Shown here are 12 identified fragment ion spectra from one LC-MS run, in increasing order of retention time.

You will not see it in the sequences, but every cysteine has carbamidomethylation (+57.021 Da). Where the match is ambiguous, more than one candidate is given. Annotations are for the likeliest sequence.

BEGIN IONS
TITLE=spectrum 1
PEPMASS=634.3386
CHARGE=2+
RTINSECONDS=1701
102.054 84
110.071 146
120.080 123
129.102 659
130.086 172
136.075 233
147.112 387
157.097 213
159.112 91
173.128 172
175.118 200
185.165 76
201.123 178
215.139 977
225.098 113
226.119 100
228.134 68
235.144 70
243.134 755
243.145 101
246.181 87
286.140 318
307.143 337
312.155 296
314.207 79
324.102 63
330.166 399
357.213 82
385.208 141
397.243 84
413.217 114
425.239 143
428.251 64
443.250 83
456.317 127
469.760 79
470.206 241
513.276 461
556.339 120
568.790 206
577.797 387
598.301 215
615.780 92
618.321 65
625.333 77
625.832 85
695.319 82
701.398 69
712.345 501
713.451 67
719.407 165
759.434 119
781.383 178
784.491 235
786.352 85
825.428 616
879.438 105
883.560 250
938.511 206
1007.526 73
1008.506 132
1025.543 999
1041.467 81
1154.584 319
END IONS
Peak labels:
y1 147.112
y2 307.143
y3 470.206
y4 598.301
y5 712.345
y6 825.428
y6++ 413.217
y7 938.511
y7++ 469.760
y8 1025.543
y8++ 513.276
y9 1154.584
y9++ 577.797
b2 243.134
b3 330.166
b4 443.250
y1-H2O 129.102
y1-NH3 130.086
y5-NH3 695.319
y8-H2O 1007.526
y9-H2O++ 568.790
b3-H2O 312.155
b4-H2O 425.239
a2 215.139
precursor-H2O++ 625.333
internal SL-CO 173.128
internal SL 201.123
internal LN 228.134
internal NK 243.145
internal SLL 314.207
internal YC 324.102
internal SLLN 428.251
imm. E 102.054
imm. Y 136.075
precursor-H2O++ 13C 625.832
Suggested sequence: IESLLNKYCK [99%]
Elemental formula: C56H94N14O17S

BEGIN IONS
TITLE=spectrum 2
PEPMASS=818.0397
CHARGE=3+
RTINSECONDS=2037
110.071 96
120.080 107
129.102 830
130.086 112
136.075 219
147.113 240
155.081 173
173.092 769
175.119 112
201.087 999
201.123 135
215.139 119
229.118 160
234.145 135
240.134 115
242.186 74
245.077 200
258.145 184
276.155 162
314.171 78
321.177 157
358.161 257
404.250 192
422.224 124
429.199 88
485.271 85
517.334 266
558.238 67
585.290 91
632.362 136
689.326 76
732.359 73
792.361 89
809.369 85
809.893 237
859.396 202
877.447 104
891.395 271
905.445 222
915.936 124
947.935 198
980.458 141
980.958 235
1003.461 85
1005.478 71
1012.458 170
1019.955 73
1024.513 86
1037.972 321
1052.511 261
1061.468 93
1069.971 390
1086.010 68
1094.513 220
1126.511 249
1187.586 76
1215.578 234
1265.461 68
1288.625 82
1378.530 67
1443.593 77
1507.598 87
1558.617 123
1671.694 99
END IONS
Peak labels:
y1 147.113
y2 276.155
y3 404.250
y4 517.334
y5 632.362
y8 1005.478
y11++ 689.326
y14++ 891.395
y15++ 947.935
y16++ 1012.458
y17++ 1069.971
y18++ 1126.511
b2 201.087
b3 314.171
b4 429.199
b5 558.238
y1-H2O 129.102
y1-NH3 130.086
y2-H2O 258.145
y7-NH3 859.396
y13-NH3++ 809.369
y15-CH4SO++ 915.936
y16-CH4SO++ 980.458
y16-H2O++ 1003.461
y17-CH4SO++ 1037.972
y17-NH3++ 1061.468
y18-CH4SO++ 1094.513
a2 173.092
internal LD-CO 201.123
internal LD 229.118
internal LK 242.186
internal DE 245.077
internal ELD 358.161
y16-CH4SO++ 13C 980.958
Suggested sequence: AELDEIM(+15.99)QETRDEEDDLKEK [99%]
Elemental formula: C99H162N26O44S
Probable second peptide in the scan: ETNRYQIFYTSSK (2+), giving y2 234.145, y3 321.177, y4 422.224, y5 585.290, y6 732.359, b6 792.361, b7 905.445, b8 1052.511, b9 1215.578

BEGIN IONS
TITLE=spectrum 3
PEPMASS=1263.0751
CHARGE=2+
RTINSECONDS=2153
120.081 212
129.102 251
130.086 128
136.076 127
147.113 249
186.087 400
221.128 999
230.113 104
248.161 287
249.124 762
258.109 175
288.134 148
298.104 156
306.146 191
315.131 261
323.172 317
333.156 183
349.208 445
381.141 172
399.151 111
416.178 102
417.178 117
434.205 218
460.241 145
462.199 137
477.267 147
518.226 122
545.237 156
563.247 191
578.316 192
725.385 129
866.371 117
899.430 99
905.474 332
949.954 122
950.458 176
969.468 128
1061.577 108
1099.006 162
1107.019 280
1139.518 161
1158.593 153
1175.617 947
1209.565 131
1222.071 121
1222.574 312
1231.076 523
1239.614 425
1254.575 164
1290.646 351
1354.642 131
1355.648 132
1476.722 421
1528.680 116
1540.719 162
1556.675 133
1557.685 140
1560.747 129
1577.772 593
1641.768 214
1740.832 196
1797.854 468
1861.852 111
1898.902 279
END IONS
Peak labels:
y1 147.113
y2 248.161
y3 349.208
y4 477.267
y5 578.316
y6 725.385
y8 969.468
y10 1239.614
y11 1354.642
y12 1540.719
y13 1641.768
y15 1861.852
b2 249.124
b3 306.146
b4 434.205
b5 563.247
b13 1556.675
y1-H2O 129.102
y1-NH3 130.086
y4-NH3 460.241
y8-CH4SO 905.474
y9-CH4SO 1061.577
y10-CH4SO 1175.617
y11-CH4SO 1290.646
y12-CH4SO 1476.722
y13-CH4SO 1577.772
y14-CH4SO 1740.832
y15-CH4SO 1797.854
y16-CH4SO 1898.902
b3-H2O 288.134
b4-NH3 417.178
b5-H2O 545.237
b8-H2O 866.371
a2 221.128
a13 1528.680
precursor-CH4SO++ 1231.076
internal GQ 186.087
internal TQ 230.113
internal QE 258.109
internal GQE 315.131
internal FGQ 333.156
internal GQET 416.178
internal FGQE 462.199
imm. F 120.081
imm. Y 136.076
y11 13C 1355.648
b13 13C 1557.685
Suggested sequence: TFGQETGYTWDNRPM(+15.99)FTQTTK [99%]
Elemental formula: C111H161N29O37S

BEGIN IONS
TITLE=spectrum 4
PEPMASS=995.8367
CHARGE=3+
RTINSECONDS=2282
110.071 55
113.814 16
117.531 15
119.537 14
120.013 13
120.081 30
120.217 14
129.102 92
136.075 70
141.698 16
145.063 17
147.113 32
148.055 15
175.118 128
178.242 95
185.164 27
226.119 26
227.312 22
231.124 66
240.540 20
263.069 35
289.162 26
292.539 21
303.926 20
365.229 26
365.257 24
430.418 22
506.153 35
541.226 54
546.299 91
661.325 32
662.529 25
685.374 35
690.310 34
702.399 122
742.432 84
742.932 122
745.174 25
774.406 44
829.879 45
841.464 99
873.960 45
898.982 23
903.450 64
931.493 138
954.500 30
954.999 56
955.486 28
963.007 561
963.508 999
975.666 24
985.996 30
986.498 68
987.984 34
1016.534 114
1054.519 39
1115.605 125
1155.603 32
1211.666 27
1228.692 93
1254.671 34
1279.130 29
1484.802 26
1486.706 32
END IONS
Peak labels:
y1 175.118
y2 289.162
y4 546.299
y5 661.325
y6 774.406
y7 903.450
y8 1016.534
y9 1115.605
y10 1228.692
b3 365.229
b15++ 829.879
y10-NH3 1211.666
internal PSEFTQ 690.310
imm. H 110.071
imm. F 120.081
Suggested sequence: VKHPSEFTQVGADM(+15.99)DVIVLEIDKENR [90%]
Elemental formula: C129H209N35O44S

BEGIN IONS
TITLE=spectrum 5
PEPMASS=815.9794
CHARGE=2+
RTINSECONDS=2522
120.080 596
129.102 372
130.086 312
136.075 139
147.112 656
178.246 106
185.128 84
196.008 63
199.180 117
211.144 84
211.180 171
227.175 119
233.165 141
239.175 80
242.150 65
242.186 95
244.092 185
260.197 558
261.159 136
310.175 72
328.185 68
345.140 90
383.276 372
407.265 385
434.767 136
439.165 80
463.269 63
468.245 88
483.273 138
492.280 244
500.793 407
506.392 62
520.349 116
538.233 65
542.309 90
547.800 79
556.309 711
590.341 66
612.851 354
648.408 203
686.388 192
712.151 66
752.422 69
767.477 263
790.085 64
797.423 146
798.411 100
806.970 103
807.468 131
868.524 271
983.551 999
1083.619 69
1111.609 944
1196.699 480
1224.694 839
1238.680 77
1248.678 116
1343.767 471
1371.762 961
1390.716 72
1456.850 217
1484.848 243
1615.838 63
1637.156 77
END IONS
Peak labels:
y1 147.112
y2 260.197
y3 407.265
y4 520.349
y5 648.408
y11 1248.678
b2 227.175
b3 383.276
b7 767.477
b8 868.524
b8++ 434.767
b9 983.551
b9++ 492.280
b10 1111.609
b10++ 556.309
b11 1224.694
b11++ 612.851
b12 1371.762
b12++ 686.388
b13 1484.848
y1-H2O 129.102
y1-NH3 130.086
y2-H2O 242.186
b9-H2O++ 483.273
b10-NH3++ 547.800
a2 199.180
a10 1083.619
a11 1196.699
a12 1343.767
a13 1456.850
precursor-H2O++ 806.970
precursor-NH3++ 807.468
internal LF-CO 233.165
internal QL 242.150
internal DQ 244.092
internal LF 261.159
internal TDQ 345.140
imm. F 120.080
Suggested sequence: ILRPSSLTDQLFIK [99%]
Elemental formula: C75H127N19O21

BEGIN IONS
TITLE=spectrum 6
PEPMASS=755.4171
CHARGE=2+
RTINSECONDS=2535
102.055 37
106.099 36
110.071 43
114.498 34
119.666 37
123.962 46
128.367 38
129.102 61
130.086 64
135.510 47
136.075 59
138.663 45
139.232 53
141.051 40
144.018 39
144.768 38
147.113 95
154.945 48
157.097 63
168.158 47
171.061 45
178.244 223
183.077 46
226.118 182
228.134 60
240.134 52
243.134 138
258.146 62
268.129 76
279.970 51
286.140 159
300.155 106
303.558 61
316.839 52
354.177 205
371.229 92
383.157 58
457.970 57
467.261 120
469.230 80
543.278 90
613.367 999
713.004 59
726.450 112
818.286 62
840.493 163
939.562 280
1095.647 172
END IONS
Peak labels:
y1 147.113
y5 613.367
y6 726.450
y7 840.493
y8 939.562
y10 1095.647
b3 286.140
y1-H2O 129.102
y1-NH3 130.086
y3-NH3 371.229
b3-H2O 268.129
a3 258.146
internal GV 157.097
internal PQ 226.118
internal NI 228.134
internal LE 243.134
internal LEG 300.155
internal PQQ 354.177
internal IPQQ 467.261
imm. E 102.055
Suggested sequence: GDLEGVVNIPQQIK [99%]
Elemental formula: C66H112N18O22

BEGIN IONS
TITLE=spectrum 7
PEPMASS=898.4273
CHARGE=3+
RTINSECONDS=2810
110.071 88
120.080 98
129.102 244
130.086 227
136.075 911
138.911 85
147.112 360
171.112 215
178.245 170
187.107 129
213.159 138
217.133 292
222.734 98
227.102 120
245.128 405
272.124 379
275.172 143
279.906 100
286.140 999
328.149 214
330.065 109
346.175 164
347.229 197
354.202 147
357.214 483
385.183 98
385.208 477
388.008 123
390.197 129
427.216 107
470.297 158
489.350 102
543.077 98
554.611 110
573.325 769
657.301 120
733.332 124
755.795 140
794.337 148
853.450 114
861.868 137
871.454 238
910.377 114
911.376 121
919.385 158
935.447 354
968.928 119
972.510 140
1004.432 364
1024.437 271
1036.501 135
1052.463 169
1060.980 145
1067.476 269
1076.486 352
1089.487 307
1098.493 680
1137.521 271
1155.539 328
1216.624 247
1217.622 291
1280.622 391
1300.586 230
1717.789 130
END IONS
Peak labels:
y1 147.112
y3 347.229
y5 573.325
b2 171.112
b3 286.140
b4 385.208
b20++ 1060.980
y1-H2O 129.102
y1-NH3 130.086
a4 357.214
internal GDV 272.124
internal PET 328.149
internal PETV 427.216
imm. H 110.071
imm. Y 136.075
Suggested sequence: IGDVVPTSSNSAYEHYSAEIPETVK [90%]
Elemental formula: C118H181N29O43
Taxon: Prevotella intermedia
Probable second peptide in the scan: ASDGKTNYEGLYIPFTPTSIM(+15.99)DGAK (3+), giving y3 275.172, y4 390.197, y9 935.447, y10 1036.501, y12 1280.622

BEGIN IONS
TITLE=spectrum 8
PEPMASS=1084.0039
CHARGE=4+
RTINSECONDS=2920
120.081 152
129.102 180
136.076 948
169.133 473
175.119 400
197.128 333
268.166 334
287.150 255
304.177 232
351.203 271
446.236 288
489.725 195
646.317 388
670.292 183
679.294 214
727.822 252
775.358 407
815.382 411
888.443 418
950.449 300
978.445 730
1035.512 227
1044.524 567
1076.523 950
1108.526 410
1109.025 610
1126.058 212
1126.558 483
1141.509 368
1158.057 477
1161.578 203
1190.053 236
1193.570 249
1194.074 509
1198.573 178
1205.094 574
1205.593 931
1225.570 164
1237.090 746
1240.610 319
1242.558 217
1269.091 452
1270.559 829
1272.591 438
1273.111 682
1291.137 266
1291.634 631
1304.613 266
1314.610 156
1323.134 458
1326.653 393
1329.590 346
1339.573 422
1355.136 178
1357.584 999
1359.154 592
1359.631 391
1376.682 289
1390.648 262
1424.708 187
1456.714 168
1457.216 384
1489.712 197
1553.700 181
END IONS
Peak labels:
y1 175.119
y4 446.236
y6 646.317
y7 775.358
y8 888.443
y9 1035.512
y10 1198.573
y18++ 1108.526
y19++ 1190.053
y20++ 1225.570
y21++ 1269.091
y22++ 1304.613
y23++ 1355.136
y24++ 1390.648
b2 304.177
b7 815.382
b8 978.445
b8++ 489.725
b9 1141.509
b10 1270.559
b11 1357.584
b11++ 679.294
b12++ 727.822
b13 1553.700
y18-CH4SO++ 1076.523
y19-CH4SO++ 1158.057
y20-CH4SO++ 1193.570
y21-CH4SO++ 1237.090
y23-CH4SO++ 1323.134
b2-NH3 287.150
b11-H2O 1339.573
b11-H2O++ 670.292
a8 950.449
a10 1242.558
a11 1329.590
internal PV-CO 169.133
internal PV 197.128
internal PVA 268.166
imm. F 120.081
imm. Y 136.076
y18++ 13C 1109.025
y20-CH4SO++ 13C 1194.074
Suggested sequence: FRPNEGNYYESPVATASAYPLM(+15.99)RVEEM(+15.99)YFIEAEAAER [99%]
Elemental formula: C192H282N48O63S2
Taxon: Prevotella intermedia

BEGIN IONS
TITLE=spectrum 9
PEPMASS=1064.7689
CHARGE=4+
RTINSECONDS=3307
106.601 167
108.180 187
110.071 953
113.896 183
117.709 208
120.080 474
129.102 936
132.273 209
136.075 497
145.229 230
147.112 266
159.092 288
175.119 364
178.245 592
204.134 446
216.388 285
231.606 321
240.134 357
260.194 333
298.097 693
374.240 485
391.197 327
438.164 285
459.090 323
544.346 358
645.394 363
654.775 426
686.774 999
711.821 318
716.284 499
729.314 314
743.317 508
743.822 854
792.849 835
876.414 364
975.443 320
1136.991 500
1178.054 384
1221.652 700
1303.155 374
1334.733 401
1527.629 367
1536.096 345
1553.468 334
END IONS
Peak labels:
y1 147.112
y2 204.134
y4 374.240
y6 544.346
y7 645.394
y12 1221.652
y13 1334.733
b2 298.097
b6 716.284
b12++ 686.774
b13++ 743.317
b14++ 792.849
y1-H2O 129.102
internal NYI 391.197
imm. H 110.071
imm. F 120.080
imm. Y 136.075
b13++ 13C 743.822
Suggested sequence: HCGVFDVSHM(+15.99)GEIVVSGNEAEKFVNYIFTNDVTGLAVGK [90%]
Elemental formula: C188H287N49O60S2
Taxon: Prevotella intermedia

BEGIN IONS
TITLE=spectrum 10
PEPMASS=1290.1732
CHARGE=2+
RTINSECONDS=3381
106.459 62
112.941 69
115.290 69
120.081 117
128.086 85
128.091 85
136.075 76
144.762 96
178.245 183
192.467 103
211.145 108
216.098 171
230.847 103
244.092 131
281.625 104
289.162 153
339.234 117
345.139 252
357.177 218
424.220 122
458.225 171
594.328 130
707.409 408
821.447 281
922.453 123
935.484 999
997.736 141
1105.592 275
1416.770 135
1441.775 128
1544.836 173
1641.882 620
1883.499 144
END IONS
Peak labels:
y8 935.484
y10 1105.592
y14 1544.836
y15 1641.882
y15++ 821.447
b2 216.098
b3 345.139
b4 458.225
internal IP 211.145
internal NE 244.092
internal NEL 357.177
internal PPQT 424.220
internal PPQTIG 594.328
imm. F 120.081
imm. Y 136.075
Suggested sequence: TNELLYGFPPQTIGIPTNSELFK [90%]
Elemental formula: C120H183N27O36
Taxon: Prevotella intermedia

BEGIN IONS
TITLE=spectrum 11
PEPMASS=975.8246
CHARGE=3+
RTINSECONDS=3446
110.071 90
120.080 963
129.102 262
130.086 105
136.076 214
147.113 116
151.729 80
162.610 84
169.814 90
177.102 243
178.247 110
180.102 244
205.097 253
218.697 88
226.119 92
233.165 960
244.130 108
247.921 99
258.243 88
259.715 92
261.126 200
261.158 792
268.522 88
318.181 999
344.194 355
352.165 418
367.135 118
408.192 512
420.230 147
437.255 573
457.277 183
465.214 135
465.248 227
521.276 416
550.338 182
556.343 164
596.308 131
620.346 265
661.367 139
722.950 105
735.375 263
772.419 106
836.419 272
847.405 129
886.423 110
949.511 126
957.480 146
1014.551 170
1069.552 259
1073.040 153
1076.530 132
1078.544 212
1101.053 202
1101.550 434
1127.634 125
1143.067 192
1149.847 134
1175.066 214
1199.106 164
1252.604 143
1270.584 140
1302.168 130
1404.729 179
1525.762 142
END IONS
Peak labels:
y1 147.113
y3 408.192
y4 521.276
y5 620.346
y6 735.375
y7 836.419
y8 949.511
y9 1078.544
y20++ 1101.053
b2 261.158
b3 318.181
b4 465.248
y1-H2O 129.102
y1-NH3 130.086
y2-NH3 244.130
y3-CH4SO 344.194
y4-CH4SO 457.277
y5-CH4SO 556.343
y7-CH4SO 772.419
y9-CH4SO 1014.551
y10-CH4SO 1127.634
y12-CH4SO 1404.729
b6-CH4SO 661.367
a2 233.165
a4 437.255
internal FG-CO 177.102
internal FG 205.097
internal LM(+15.99) 261.126
internal FGF 352.165
internal DHN 367.135
internal GFLM(+15.99) 465.214
imm. H 110.071
imm. F 120.080
imm. Y 136.076
y20++ 13C 1101.550
Suggested sequence: LFGFLM(+15.99)GPGGLVDHNYIEITDVLM(+15.99)NK [99%]
Elemental formula: C133H205N31O39S2
Taxon: Prevotella intermedia

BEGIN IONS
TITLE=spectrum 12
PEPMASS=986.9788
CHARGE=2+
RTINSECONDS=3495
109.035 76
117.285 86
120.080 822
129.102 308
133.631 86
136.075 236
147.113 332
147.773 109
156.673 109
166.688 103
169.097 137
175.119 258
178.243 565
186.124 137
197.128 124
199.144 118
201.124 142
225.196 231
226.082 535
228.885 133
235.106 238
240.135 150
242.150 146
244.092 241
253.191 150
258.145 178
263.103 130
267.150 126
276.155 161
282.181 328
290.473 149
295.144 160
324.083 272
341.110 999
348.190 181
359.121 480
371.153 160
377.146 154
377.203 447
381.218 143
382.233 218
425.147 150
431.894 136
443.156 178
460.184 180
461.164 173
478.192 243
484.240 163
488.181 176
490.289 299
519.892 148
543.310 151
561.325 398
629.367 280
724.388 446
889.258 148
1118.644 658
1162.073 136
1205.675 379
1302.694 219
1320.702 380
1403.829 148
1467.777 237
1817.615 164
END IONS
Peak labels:
y1 147.113
y2 276.155
y3 377.203
y4 490.289
y5 561.325
y6 724.388
y10 1118.644
y11 1205.675
y12 1320.702
y13 1467.777
b2 244.092
b3 359.121
y1-H2O 129.102
y2-H2O 258.145
y5-H2O 543.310
y12-H2O 1302.694
b2-H2O 226.082
b3-H2O 341.110
b4-H2O 488.181
internal PA 169.097
internal YA 235.106
internal DF 263.103
internal FF-CO 267.150
internal PAL 282.181
internal FF 295.144
internal LYA 348.190
internal DSPA 371.153
internal NDF 377.146
internal PALLYA 629.367
imm. F 120.080
imm. Y 136.075
Suggested sequence: ENDFFDSPALLYAITEK [99%]
Elemental formula: C91H133N19O30

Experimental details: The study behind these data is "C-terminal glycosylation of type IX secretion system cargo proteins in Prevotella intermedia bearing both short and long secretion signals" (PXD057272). Organism(s): Prevotella intermedia ATCC 25611 = DSM 20706. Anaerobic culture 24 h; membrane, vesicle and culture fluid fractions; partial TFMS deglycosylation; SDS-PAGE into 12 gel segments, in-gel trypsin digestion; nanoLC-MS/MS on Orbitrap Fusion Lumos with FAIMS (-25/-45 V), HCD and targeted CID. Conditions of this sample: strain: ATCC 25611; medium: brain-heart infusion and tryptic soy broth with hemin, vitamin K and cysteine; time: 24 h growth. The digesting enzyme was trypsin. For these measurements the instrument was Orbitrap Fusion Lumos.